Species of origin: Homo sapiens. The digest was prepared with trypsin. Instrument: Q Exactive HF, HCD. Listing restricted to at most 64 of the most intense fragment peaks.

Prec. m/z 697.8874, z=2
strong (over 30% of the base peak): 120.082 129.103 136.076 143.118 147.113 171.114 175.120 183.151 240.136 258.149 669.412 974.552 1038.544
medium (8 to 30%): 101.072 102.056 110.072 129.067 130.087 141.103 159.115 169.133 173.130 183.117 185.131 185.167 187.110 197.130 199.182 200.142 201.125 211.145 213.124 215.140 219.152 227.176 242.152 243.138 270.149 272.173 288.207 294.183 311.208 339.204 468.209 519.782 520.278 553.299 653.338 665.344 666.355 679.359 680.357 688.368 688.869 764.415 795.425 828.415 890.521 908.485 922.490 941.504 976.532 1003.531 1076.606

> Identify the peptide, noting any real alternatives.
GLSVPIYM(+15.99)VFPR - 0.99

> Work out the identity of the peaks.
120.082 (imm. F); 136.076 (imm. Y); 143.118 (a2); 159.115 (int(SV-CO)); 171.114 (b2); 173.130 (int(LS-CO)); 175.120 (y1); 183.151 (int(PI-CO)); 187.110 (int(SV)); 197.130 (int(VP)); 201.125 (int(LS)); 211.145 (int(PI)); 240.136 (b3-H2O); 258.149 (b3); 272.173 (y2); 339.204 (b4-H2O); 519.782 (y8^2); 665.344 (y5); 688.869 (p-H2O^2); 764.415 (y6-CH4SO); 828.415 (y6); 941.504 (y7); 974.552 (y8-CH4SO); 976.532 (b9); 1038.544 (y8)